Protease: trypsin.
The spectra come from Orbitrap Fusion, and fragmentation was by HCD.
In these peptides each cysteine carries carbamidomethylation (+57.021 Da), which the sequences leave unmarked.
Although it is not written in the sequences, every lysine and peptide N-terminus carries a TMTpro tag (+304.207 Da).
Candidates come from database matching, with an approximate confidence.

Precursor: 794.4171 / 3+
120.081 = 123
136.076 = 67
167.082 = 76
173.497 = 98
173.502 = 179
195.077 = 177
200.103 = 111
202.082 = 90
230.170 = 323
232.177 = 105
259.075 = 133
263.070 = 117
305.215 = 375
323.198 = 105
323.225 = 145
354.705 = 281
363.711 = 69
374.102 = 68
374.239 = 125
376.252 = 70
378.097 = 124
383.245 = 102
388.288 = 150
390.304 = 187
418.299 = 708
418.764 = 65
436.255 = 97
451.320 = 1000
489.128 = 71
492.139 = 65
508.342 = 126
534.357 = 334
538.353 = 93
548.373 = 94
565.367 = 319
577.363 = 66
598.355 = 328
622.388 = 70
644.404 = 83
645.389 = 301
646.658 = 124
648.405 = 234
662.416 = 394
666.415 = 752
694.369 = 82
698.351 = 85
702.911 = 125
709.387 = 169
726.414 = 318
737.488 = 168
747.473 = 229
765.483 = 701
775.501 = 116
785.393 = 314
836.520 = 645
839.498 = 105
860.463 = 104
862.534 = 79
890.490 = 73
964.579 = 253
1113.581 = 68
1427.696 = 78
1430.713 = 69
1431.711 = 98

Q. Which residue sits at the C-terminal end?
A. Lysine, written K.

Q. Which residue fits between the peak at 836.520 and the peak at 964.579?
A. Between the peaks lies a gap of 128.059, matching glutamine (Q), for which the residue mass is 128.059.

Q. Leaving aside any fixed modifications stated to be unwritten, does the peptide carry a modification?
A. The answer is yes: oxidation on M7 and oxidation on M14.

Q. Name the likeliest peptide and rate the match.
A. IFTVAQM(ox)DDNSIQM(ox)K
Confidence in the match: 0.99
Other possibilities: none in contention

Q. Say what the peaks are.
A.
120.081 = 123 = Imm-F
136.076 = 67 = ?
167.082 = 76 = ?
173.497 = 98 = ?
173.502 = 179 = ?
195.077 = 177 = ?
200.103 = 111 = internal AQ
202.082 = 90 = internal NS
230.170 = 323 = ?
232.177 = 105 = ?
259.075 = 133 = ?
263.070 = 117 = internal M(ox)D
305.215 = 375 = intact tag
323.198 = 105 = ?
323.225 = 145 = ?
354.705 = 281 = ?
363.711 = 69 = y3++
374.102 = 68 = ?
374.239 = 125 = ?
376.252 = 70 = ?
378.097 = 124 = internal M(ox)DD
383.245 = 102 = ?
388.288 = 150 = ?
390.304 = 187 = a1
418.299 = 708 = b1
418.764 = 65 = ?
436.255 = 97 = ?
451.320 = 1000 = y1
489.128 = 71 = ?
492.139 = 65 = internal M(ox)DDN
508.342 = 126 = ?
534.357 = 334 = y2-CH4SO
538.353 = 93 = ?
548.373 = 94 = ?
565.367 = 319 = b2
577.363 = 66 = ?
598.355 = 328 = y2
622.388 = 70 = ?
644.404 = 83 = ?
645.389 = 301 = ?
646.658 = 124 = ?
648.405 = 234 = b3-H2O
662.416 = 394 = y3-CH4SO
666.415 = 752 = b3
694.369 = 82 = ?
698.351 = 85 = ?
702.911 = 125 = ?
709.387 = 169 = y3-NH3
726.414 = 318 = y3
737.488 = 168 = a4
747.473 = 229 = b4-H2O
765.483 = 701 = b4
775.501 = 116 = y4-CH4SO
785.393 = 314 = ?
836.520 = 645 = b5
839.498 = 105 = y4
860.463 = 104 = ?
862.534 = 79 = y5-CH4SO
890.490 = 73 = ?
964.579 = 253 = b6
1113.581 = 68 = ?
1427.696 = 78 = ?
1430.713 = 69 = ?
1431.711 = 98 = ?